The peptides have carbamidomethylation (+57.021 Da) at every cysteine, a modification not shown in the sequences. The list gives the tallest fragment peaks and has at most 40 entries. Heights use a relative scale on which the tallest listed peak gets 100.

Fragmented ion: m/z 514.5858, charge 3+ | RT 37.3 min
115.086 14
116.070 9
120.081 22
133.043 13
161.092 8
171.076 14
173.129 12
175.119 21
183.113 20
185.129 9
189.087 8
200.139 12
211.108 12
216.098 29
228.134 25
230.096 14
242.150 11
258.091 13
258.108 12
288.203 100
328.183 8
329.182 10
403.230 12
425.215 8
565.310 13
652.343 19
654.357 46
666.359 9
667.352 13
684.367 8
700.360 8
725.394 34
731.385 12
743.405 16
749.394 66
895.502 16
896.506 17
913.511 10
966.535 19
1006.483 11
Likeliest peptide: STSLFPCPSGVFSR
P(correct): 0.90
Mods: only the fixed ones; Elemental formula: C68H104N18O21S; Monoisotopic mass: 1540.7344 Da; Mass error: +0.7 ppm; Share of listed intensity explained: 30%; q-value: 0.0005; Neutral mass: 1540.736 Da
Peak identities:
115.086 14 none
116.070 9 none
120.081 22 F immonium
133.043 13 C(cam) immonium
161.092 8 a2
171.076 14 b2-H2O
173.129 12 none
175.119 21 y1
183.113 20 none
185.129 9 none
189.087 8 b2
200.139 12 none
211.108 12 none
216.098 29 none
228.134 25 none
230.096 14 none
242.150 11 none
258.091 13 none
258.108 12 b3-H2O
288.203 100 none
328.183 8 none
329.182 10 none
403.230 12 none
425.215 8 none
565.310 13 y5
652.343 19 y6
654.357 46 none
666.359 9 none
667.352 13 none
684.367 8 none
700.360 8 none
725.394 34 none
731.385 12 y7-H2O
743.405 16 none
749.394 66 y7
895.502 16 none
896.506 17 none
913.511 10 none
966.535 19 none
1006.483 11 y9

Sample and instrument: Digestion protease: trypsin. Recorded on Q Exactive.